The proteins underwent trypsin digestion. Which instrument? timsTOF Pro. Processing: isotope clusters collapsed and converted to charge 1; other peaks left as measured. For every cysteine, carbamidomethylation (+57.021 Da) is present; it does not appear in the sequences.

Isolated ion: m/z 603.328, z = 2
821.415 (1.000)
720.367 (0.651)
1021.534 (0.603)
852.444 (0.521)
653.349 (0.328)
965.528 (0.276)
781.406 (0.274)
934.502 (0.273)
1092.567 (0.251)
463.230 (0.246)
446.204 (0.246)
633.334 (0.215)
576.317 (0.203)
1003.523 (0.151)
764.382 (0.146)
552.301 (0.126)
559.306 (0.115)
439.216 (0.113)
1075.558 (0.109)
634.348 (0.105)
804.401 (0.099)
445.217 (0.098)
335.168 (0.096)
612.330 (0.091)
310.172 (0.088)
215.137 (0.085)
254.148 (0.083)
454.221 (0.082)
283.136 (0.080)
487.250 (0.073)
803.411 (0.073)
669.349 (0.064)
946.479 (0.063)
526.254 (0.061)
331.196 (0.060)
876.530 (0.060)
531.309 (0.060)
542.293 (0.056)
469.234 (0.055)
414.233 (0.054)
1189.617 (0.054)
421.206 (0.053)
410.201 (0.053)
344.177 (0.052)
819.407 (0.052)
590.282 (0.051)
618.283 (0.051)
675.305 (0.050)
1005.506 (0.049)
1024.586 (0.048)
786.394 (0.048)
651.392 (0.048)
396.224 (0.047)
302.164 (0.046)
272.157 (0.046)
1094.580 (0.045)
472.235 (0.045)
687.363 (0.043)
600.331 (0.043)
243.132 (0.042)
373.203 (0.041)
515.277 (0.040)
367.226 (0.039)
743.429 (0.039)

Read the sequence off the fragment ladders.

Precursor (2+) at m/z 603.328: neutral mass 1204.641 Da.

y series, C-terminal end first, starting from the mass of water plus a proton (19.018):
y(n) 335.168: +316.150 = a gap consistent with C(+57.02) + R
y(n) 463.230: +128.062 = Q
y(n) 576.317: +113.087 = L/I
y(n) 633.334: +57.017 = G
y(n) 720.367: +87.033 = S
y(n) 821.415: +101.048 = T
y(n) 934.502: +113.087 = L/I
y(n) 1021.534: +87.032 = S
y(n) 1092.567: +71.033 = A
Final y -> MH+: 113.08 = L/I

The b-ion series, read from the N-terminus, with a start of 1.007 (one proton):
b(n) 272.157: +271.150 = an open gap
b(n) 743.429: +471.272 = an open gap

These steps get as far as LASLTSGLQ[316.150 Da], leaving the gaps open. I and L are not distinguished.

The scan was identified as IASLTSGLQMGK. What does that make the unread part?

316.150 Da is MGK, whose residues add up to 316.157.
The peptide's calculated mass is 1204.649 Da.

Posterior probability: 99%
Interpreted peaks: 215.137 internal-LT, 254.148 b3-18, 272.157 b3, 335.168 y3, 446.204 y4-17, 463.230 y4, 576.317 y5, 612.330 b7-18, 633.334 y6, 720.367 y7, 743.429 b8, 803.411 y8-18, 804.401 y8-17, 821.415 y8, 934.502 y9, 1003.523 y10-18, 1021.534 y10, 1075.558 y11-17, 1092.567 y11